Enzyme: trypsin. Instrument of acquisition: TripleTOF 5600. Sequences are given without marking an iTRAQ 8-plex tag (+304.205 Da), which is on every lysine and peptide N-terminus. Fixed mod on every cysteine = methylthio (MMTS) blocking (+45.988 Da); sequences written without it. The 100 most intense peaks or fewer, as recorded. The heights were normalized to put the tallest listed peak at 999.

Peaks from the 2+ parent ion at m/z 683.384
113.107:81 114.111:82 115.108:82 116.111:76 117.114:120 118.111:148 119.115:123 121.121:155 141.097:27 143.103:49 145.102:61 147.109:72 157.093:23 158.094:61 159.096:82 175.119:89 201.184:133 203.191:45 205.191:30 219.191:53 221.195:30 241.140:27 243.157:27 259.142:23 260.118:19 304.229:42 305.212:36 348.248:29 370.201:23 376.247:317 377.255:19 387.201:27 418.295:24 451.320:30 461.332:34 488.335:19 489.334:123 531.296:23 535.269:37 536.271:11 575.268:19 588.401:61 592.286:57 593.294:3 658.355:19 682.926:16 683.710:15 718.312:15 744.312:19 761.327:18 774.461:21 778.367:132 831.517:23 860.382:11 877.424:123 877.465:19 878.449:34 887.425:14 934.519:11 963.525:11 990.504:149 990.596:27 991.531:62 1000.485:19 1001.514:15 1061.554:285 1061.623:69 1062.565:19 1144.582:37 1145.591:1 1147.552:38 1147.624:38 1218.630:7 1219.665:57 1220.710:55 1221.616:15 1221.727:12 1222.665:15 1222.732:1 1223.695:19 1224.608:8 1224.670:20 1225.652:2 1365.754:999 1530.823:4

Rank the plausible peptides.
AIVWGMQTR - 99%

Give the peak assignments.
{"175.12": "y1", "535.27": "y4", "592.29": "y5", "778.37": "y6", "877.42": "y7", "990.50": "y8", "376.25": "b1", "489.33": "b2", "588.40": "b3", "831.52": "b5", "158.09": "y1-NH3", "259.14": "y2-NH3", "387.20": "y3-NH3", "575.27": "y5-NH3", "761.33": "y6-NH3", "348.25": "a1", "461.33": "a2", "1365.75": "parent", "305.21": "intact tag", "113.11": "tag reporter", "114.11": "tag reporter", "115.11": "tag reporter", "116.11": "tag reporter", "117.11": "tag reporter", "118.11": "tag reporter", "119.12": "tag reporter", "121.12": "tag reporter", "377.26": "b1 M+1", "536.27": "y4 M+1", "593.29": "y5 M+1"}

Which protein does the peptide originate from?
ATP-citrate synthase (ACLY, P53396), residues 499 to 507.

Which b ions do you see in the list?
b1, b2, b3 and b5.